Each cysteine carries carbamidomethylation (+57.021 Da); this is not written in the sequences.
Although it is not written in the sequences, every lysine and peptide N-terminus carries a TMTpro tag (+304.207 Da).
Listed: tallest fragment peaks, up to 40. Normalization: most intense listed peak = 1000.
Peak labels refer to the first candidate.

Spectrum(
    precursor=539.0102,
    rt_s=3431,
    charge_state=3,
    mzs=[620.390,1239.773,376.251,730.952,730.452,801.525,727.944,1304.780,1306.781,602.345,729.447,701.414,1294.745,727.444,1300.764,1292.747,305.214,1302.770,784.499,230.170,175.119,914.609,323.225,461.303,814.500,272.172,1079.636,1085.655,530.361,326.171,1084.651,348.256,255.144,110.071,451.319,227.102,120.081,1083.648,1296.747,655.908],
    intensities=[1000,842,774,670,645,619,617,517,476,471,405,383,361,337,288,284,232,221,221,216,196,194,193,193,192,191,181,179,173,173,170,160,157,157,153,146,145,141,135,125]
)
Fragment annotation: 175.12 = y1; 272.17 = y2; 801.53 = y4; 914.61 = y5; 1239.77 = y8; 620.39 = y8 2+; 376.25 = b1; 602.35 = b3; 701.41 = b4; 814.50 = b5; 255.14 = y2-NH3; 784.50 = y4-NH3; 348.26 = a1; 227.10 = int. PE; 326.17 = int. PEV; 530.36 = int. PK; 305.21 = whole tag
Best candidate: APEVLPKPR
Certainty: confident
Calculated mass: 1614.0114 Da | Bond coverage: 6 of 8 | Protein: Cytochrome c oxidase subunit 6C (COX6C, P09669) | Residues: 2-10 | Species: Homo sapiens | Precursor neutral mass: 1614.009 Da | Order not fixed by the main ion series: P2-E3, P6-K7

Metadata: The sample analysed here came from Homo sapiens. The digest was prepared with trypsin. MS2 spectra: HCD, acquired on Orbitrap Exploris 480.